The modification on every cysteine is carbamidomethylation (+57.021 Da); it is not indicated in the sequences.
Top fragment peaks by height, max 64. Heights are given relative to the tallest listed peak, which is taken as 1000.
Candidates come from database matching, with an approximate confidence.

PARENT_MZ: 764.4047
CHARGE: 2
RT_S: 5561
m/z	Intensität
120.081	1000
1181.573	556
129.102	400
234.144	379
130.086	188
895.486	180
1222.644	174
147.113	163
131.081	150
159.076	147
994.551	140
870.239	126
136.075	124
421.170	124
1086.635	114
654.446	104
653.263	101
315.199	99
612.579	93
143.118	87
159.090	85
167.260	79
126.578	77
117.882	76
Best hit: GTFDLVNILADLSK plus a sodium ion in place of a proton (+21.982 Da), site not determined (prob. 90%)
Precursor neutral mass: 1526.795 Da
Peak annotations: 120.08 -> immonium F | 1181.57 -> b11 | 129.10 -> y1-H2O | 234.14 -> y2 | 130.09 -> y1-NH3 | 895.49 -> y8 | 1222.64 -> y11 | 147.11 -> y1 | 131.08 -> a2 | 159.08 -> b2 | 994.55 -> y9 | 421.17 -> b4

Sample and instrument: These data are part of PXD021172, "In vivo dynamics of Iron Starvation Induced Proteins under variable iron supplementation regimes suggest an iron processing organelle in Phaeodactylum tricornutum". The specimen is from Phaeodactylum tricornutum. Conditions of this sample: material: cells. enzyme=trypsin. The instrument was Q Exactive Plus.